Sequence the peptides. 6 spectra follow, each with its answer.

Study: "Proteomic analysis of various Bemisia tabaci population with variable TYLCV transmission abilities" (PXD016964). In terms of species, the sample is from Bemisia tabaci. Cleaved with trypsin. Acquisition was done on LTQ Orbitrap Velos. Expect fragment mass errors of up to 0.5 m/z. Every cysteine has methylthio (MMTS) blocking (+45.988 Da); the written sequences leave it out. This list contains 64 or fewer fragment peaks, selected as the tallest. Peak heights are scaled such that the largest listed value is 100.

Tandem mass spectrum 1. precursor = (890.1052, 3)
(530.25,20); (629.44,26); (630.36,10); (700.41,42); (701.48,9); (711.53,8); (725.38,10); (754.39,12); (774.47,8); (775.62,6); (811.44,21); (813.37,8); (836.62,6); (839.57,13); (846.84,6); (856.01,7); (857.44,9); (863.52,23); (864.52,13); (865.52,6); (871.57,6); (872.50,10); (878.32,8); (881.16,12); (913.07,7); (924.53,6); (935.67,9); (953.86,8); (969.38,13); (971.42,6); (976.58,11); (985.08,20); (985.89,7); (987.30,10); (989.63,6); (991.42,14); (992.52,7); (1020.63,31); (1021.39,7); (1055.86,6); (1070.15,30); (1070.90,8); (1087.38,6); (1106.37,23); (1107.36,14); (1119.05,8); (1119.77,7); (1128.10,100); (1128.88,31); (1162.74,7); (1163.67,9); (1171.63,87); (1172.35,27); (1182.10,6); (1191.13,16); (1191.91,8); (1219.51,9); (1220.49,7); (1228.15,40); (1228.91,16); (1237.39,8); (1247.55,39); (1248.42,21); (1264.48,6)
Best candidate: VNISPEEVHEEWIDQYAVNQIR
Probability correct: 99%
Mods: none
Calculated monoisotopic mass: 2667.2929 Da
Bonds covered: 13 of 21
Organism: Bemisia tabaci
Observed mass: 2667.294 Da
Marked peaks:
(530.25,20) "y4"; (629.44,26) "y5"; (630.36,10) "y5 13C"; (700.41,42) "y6"; (701.48,9) "y6 13C"; (711.53,8) "?"; (725.38,10) "b12^2"; (754.39,12) "?"; (774.47,8) "?"; (775.62,6) "?"; (811.44,21) "?"; (813.37,8) "?"; (836.62,6) "?"; (839.57,13) "b14^2"; (846.84,6) "?"; (856.01,7) "?"; (857.44,9) "y21^3"; (863.52,23) "y7"; (864.52,13) "y7 13C"; (865.52,6) "?"; (871.57,6) "?"; (872.50,10) "?"; (878.32,8) "?"; (881.16,12) "?"; (913.07,7) "?"; (924.53,6) "?"; (935.67,9) "?"; (953.86,8) "?"; (969.38,13) "?"; (971.42,6) "?"; (976.58,11) "?"; (985.08,20) "b16^2"; (985.89,7) "?"; (987.30,10) "?"; (989.63,6) "?"; (991.42,14) "y8"; (992.52,7) "y8 13C"; (1020.63,31) "b17^2"; (1021.39,7) "?"; (1055.86,6) "?"; (1070.15,30) "b18^2"; (1070.90,8) "?"; (1087.38,6) "?"; (1106.37,23) "y9"; (1107.36,14) "y9 13C"; (1119.05,8) "?"; (1119.77,7) "?"; (1128.10,100) "y18^2"; (1128.88,31) "?"; (1162.74,7) "?"; (1163.67,9) "?"; (1171.63,87) "y19^2"; (1172.35,27) "?"; (1182.10,6) "?"; (1191.13,16) "b20^2"; (1191.91,8) "?"; (1219.51,9) "y10"; (1220.49,7) "y10 13C"; (1228.15,40) "y20^2"; (1228.91,16) "?"; (1237.39,8) "?"; (1247.55,39) "b21^2"; (1248.42,21) "?"; (1264.48,6) "?"

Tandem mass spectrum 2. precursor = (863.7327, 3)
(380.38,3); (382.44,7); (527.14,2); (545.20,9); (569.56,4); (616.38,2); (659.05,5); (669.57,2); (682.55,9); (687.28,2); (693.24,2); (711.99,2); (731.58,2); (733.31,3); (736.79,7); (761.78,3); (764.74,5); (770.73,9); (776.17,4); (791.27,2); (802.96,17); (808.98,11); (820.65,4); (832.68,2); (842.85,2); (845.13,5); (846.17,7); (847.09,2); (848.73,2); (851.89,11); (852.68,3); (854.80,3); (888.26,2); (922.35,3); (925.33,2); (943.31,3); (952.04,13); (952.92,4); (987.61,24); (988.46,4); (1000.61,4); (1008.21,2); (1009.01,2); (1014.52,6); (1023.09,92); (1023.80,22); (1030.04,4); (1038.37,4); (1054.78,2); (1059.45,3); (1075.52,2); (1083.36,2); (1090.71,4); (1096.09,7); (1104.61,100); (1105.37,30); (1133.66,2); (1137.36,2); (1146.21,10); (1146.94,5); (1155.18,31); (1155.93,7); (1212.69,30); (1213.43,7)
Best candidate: MDYYRPVLVNGNQHSQAAYTDF
Probability correct: 99%
Mods: none
Calculated monoisotopic mass: 2588.1754 Da
Bonds covered: 11 of 21
Organism: Bemisia tabaci
Observed mass: 2588.176 Da
Marked peaks:
(380.38,3) "?"; (382.44,7) "?"; (527.14,2) "?"; (545.20,9) "y4"; (569.56,4) "?"; (616.38,2) "y5"; (659.05,5) "?"; (669.57,2) "?"; (682.55,9) "b18^3"; (687.28,2) "y6"; (693.24,2) "?"; (711.99,2) "b12^2"; (731.58,2) "?"; (733.31,3) "?"; (736.79,7) "?"; (761.78,3) "?"; (764.74,5) "?"; (770.73,9) "b20^3"; (776.17,4) "?"; (791.27,2) "?"; (802.96,17) "?"; (808.98,11) "b21^3"; (820.65,4) "?"; (832.68,2) "?"; (842.85,2) "?"; (845.13,5) "?"; (846.17,7) "?"; (847.09,2) "?"; (848.73,2) "?"; (851.89,11) "?"; (852.68,3) "?"; (854.80,3) "?"; (888.26,2) "?"; (922.35,3) "?"; (925.33,2) "b7"; (943.31,3) "?"; (952.04,13) "b16^2"; (952.92,4) "?"; (987.61,24) "b17^2"; (988.46,4) "?"; (1000.61,4) "?"; (1008.21,2) "?"; (1009.01,2) "y18^2"; (1014.52,6) "?"; (1023.09,92) "b18^2"; (1023.80,22) "?"; (1030.04,4) "?"; (1038.37,4) "b8"; (1054.78,2) "?"; (1059.45,3) "?"; (1075.52,2) "?"; (1083.36,2) "?"; (1090.71,4) "y19^2"; (1096.09,7) "?"; (1104.61,100) "b19^2"; (1105.37,30) "?"; (1133.66,2) "?"; (1137.36,2) "?"; (1146.21,10) "b20-18^2"; (1146.94,5) "?"; (1155.18,31) "b20^2"; (1155.93,7) "?"; (1212.69,30) "b21^2"; (1213.43,7) "?"

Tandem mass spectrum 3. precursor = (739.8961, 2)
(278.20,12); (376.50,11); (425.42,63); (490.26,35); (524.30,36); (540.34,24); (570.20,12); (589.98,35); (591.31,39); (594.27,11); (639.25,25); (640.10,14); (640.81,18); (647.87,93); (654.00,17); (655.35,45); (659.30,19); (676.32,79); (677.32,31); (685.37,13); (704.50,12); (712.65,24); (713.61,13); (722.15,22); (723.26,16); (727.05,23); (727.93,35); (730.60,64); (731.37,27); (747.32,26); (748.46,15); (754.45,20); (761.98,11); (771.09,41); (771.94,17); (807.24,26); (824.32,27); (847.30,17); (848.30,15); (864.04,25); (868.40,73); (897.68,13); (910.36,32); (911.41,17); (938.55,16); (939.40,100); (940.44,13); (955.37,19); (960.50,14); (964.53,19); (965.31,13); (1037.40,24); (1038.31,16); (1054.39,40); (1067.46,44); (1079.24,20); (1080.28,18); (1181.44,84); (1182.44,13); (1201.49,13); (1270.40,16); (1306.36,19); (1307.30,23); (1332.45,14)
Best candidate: ALINQANVMVFMK
Probability correct: 99%
Mods: none
Calculated monoisotopic mass: 1477.7785 Da
Bonds covered: 12 of 12
Organism: Bemisia tabaci
Observed mass: 1477.778 Da
Marked peaks:
(278.20,12) "y2"; (376.50,11) "?"; (425.42,63) "y3"; (490.26,35) "?"; (524.30,36) "y4"; (540.34,24) "b5"; (570.20,12) "?"; (589.98,35) "?"; (591.31,39) "y10^2"; (594.27,11) "b6-17"; (639.25,25) "?"; (640.10,14) "?"; (640.81,18) "?"; (647.87,93) "y11^2"; (654.00,17) "?"; (655.35,45) "y5"; (659.30,19) "?"; (676.32,79) "?"; (677.32,31) "?"; (685.37,13) "?"; (704.50,12) "y12^2"; (712.65,24) "?"; (713.61,13) "?"; (722.15,22) "?"; (723.26,16) "?"; (727.05,23) "?"; (727.93,35) "?"; (730.60,64) "precursor-18^2"; (731.37,27) "?"; (747.32,26) "?"; (748.46,15) "?"; (754.45,20) "y6"; (761.98,11) "?"; (771.09,41) "?"; (771.94,17) "?"; (807.24,26) "?"; (824.32,27) "b8"; (847.30,17) "?"; (848.30,15) "?"; (864.04,25) "?"; (868.40,73) "y7"; (897.68,13) "?"; (910.36,32) "?"; (911.41,17) "?"; (938.55,16) "b9-17"; (939.40,100) "y8"; (940.44,13) "y8 13C"; (955.37,19) "b9"; (960.50,14) "?"; (964.53,19) "?"; (965.31,13) "?"; (1037.40,24) "b10-17"; (1038.31,16) "b10-17 13C"; (1054.39,40) "b10"; (1067.46,44) "y9"; (1079.24,20) "?"; (1080.28,18) "?"; (1181.44,84) "y10"; (1182.44,13) "y10 13C"; (1201.49,13) "b11"; (1270.40,16) "?"; (1306.36,19) "?"; (1307.30,23) "?"; (1332.45,14) "b12"

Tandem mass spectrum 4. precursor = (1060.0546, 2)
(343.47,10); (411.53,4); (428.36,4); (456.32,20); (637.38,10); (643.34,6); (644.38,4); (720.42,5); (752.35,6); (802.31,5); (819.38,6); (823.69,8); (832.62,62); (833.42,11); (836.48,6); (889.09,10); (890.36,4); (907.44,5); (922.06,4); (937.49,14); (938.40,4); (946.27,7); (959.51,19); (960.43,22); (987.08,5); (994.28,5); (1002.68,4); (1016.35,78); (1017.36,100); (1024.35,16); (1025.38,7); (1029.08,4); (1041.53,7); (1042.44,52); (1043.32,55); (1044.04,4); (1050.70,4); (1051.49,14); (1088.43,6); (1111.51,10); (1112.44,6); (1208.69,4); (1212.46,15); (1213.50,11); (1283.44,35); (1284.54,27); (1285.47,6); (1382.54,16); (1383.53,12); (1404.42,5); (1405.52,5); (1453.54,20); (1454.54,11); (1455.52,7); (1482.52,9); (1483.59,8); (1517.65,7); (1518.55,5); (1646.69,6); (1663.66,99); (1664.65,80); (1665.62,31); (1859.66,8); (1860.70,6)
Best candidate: NNNIPIAVATSSGKDTFEIK
Probability correct: 99%
Mods: none
Calculated monoisotopic mass: 2118.0957 Da
Bonds covered: 12 of 19
Organism: Bemisia tabaci
Observed mass: 2118.095 Da
Marked peaks:
(343.47,10) "?"; (411.53,4) "?"; (428.36,4) "?"; (456.32,20) "b4"; (637.38,10) "y5"; (643.34,6) "?"; (644.38,4) "?"; (720.42,5) "b7-17"; (752.35,6) "y6"; (802.31,5) "?"; (819.38,6) "b8-17"; (823.69,8) "?"; (832.62,62) "y16^2"; (833.42,11) "?"; (836.48,6) "b8"; (889.09,10) "y17^2"; (890.36,4) "b9-17"; (907.44,5) "b9"; (922.06,4) "?"; (937.49,14) "y8"; (938.40,4) "y8 13C"; (946.27,7) "?"; (959.51,19) "?"; (960.43,22) "?"; (987.08,5) "?"; (994.28,5) "?"; (1002.68,4) "?"; (1016.35,78) "?"; (1017.36,100) "?"; (1024.35,16) "y9"; (1025.38,7) "y9 13C"; (1029.08,4) "?"; (1041.53,7) "?"; (1042.44,52) "?"; (1043.32,55) "?"; (1044.04,4) "?"; (1050.70,4) "?"; (1051.49,14) "?"; (1088.43,6) "?"; (1111.51,10) "y10"; (1112.44,6) "y10 13C"; (1208.69,4) "?"; (1212.46,15) "y11"; (1213.50,11) "y11 13C"; (1283.44,35) "y12"; (1284.54,27) "y12 13C"; (1285.47,6) "?"; (1382.54,16) "y13"; (1383.53,12) "y13 13C"; (1404.42,5) "?"; (1405.52,5) "?"; (1453.54,20) "y14"; (1454.54,11) "y14 13C"; (1455.52,7) "?"; (1482.52,9) "b15"; (1483.59,8) "b15 13C"; (1517.65,7) "?"; (1518.55,5) "?"; (1646.69,6) "y16-17"; (1663.66,99) "y16"; (1664.65,80) "y16 13C"; (1665.62,31) "?"; (1859.66,8) "b18"; (1860.70,6) "b18 13C"

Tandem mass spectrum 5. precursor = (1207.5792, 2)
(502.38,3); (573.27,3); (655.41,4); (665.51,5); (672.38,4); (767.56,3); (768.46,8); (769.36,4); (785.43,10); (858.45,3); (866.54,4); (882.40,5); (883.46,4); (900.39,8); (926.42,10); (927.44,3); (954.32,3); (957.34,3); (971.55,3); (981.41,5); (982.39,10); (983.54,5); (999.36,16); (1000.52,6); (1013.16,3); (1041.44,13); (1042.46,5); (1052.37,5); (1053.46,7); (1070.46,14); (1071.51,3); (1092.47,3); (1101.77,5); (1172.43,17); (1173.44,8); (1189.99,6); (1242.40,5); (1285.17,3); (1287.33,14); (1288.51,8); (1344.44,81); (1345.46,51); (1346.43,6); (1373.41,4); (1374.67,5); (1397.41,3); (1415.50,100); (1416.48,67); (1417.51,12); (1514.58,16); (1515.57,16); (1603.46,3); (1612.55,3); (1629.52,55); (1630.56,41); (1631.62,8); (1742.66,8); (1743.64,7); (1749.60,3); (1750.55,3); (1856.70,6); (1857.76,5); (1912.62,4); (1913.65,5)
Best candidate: LVTDENIDVAGDMDNFYEILK
Probability correct: 99%
Mods: none
Calculated monoisotopic mass: 2413.1359 Da
Bonds covered: 12 of 20
Organism: Bemisia tabaci
Observed mass: 2413.144 Da
Marked peaks:
(502.38,3) "?"; (573.27,3) "?"; (655.41,4) "?"; (665.51,5) "?"; (672.38,4) "?"; (767.56,3) "?"; (768.46,8) "?"; (769.36,4) "?"; (785.43,10) "b7"; (858.45,3) "?"; (866.54,4) "?"; (882.40,5) "b8-18"; (883.46,4) "?"; (900.39,8) "b8"; (926.42,10) "y7"; (927.44,3) "y7 13C"; (954.32,3) "?"; (957.34,3) "?"; (971.55,3) "?"; (981.41,5) "b9-18"; (982.39,10) "b9-17"; (983.54,5) "b9-17 13C"; (999.36,16) "b9"; (1000.52,6) "b9 13C"; (1013.16,3) "?"; (1041.44,13) "y8"; (1042.46,5) "?"; (1052.37,5) "b10-18"; (1053.46,7) "b10-17"; (1070.46,14) "b10"; (1071.51,3) "b10 13C"; (1092.47,3) "?"; (1101.77,5) "?"; (1172.43,17) "y9"; (1173.44,8) "y9 13C"; (1189.99,6) "?"; (1242.40,5) "b12"; (1285.17,3) "?"; (1287.33,14) "y10"; (1288.51,8) "y10 13C"; (1344.44,81) "y11"; (1345.46,51) "y11 13C"; (1346.43,6) "?"; (1373.41,4) "b13"; (1374.67,5) "?"; (1397.41,3) "y12-18"; (1415.50,100) "y12"; (1416.48,67) "y12 13C"; (1417.51,12) "?"; (1514.58,16) "y13"; (1515.57,16) "y13 13C"; (1603.46,3) "?"; (1612.55,3) "y14-17"; (1629.52,55) "y14"; (1630.56,41) "y14 13C"; (1631.62,8) "?"; (1742.66,8) "y15"; (1743.64,7) "y15 13C"; (1749.60,3) "b16"; (1750.55,3) "b16 13C"; (1856.70,6) "y16"; (1857.76,5) "y16 13C"; (1912.62,4) "b17"; (1913.65,5) "?"

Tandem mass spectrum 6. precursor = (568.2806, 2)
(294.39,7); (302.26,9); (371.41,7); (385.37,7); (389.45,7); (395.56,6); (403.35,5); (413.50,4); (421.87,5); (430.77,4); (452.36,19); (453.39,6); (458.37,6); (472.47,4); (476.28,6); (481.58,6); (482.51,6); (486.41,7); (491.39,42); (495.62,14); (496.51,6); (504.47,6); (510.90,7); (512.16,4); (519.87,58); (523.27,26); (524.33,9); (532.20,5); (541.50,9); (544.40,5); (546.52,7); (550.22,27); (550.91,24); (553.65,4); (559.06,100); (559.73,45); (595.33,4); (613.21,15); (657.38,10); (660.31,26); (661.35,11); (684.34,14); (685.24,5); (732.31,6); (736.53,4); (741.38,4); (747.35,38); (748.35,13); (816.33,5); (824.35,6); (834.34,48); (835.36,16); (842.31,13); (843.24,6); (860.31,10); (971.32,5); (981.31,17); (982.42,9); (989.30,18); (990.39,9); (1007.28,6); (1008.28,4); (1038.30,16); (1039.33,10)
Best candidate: PGFSSHAGTFK
Probability correct: 99%
Mods: none
Calculated monoisotopic mass: 1134.5458 Da
Bonds covered: 10 of 10
Organism: Bemisia tabaci
Observed mass: 1134.547 Da
Marked peaks:
(294.39,7) "?"; (302.26,9) "?"; (371.41,7) "?"; (385.37,7) "?"; (389.45,7) "?"; (395.56,6) "?"; (403.35,5) "?"; (413.50,4) "?"; (421.87,5) "?"; (430.77,4) "?"; (452.36,19) "y4"; (453.39,6) "y4 13C"; (458.37,6) "?"; (472.47,4) "?"; (476.28,6) "b5"; (481.58,6) "?"; (482.51,6) "?"; (486.41,7) "?"; (491.39,42) "y9^2"; (495.62,14) "?"; (496.51,6) "?"; (504.47,6) "?"; (510.90,7) "?"; (512.16,4) "?"; (519.87,58) "y10^2"; (523.27,26) "y5"; (524.33,9) "y5 13C"; (532.20,5) "?"; (541.50,9) "?"; (544.40,5) "?"; (546.52,7) "?"; (550.22,27) "?"; (550.91,24) "?"; (553.65,4) "?"; (559.06,100) "precursor-18^2"; (559.73,45) "?"; (595.33,4) "?"; (613.21,15) "b6"; (657.38,10) "?"; (660.31,26) "y6"; (661.35,11) "y6 13C"; (684.34,14) "b7"; (685.24,5) "b7 13C"; (732.31,6) "?"; (736.53,4) "?"; (741.38,4) "b8"; (747.35,38) "y7"; (748.35,13) "y7 13C"; (816.33,5) "y8-18"; (824.35,6) "b9-18"; (834.34,48) "y8"; (835.36,16) "y8 13C"; (842.31,13) "b9"; (843.24,6) "b9 13C"; (860.31,10) "?"; (971.32,5) "b10-18"; (981.31,17) "y9"; (982.42,9) "y9 13C"; (989.30,18) "b10"; (990.39,9) "b10 13C"; (1007.28,6) "?"; (1008.28,4) "?"; (1038.30,16) "y10"; (1039.33,10) "y10 13C"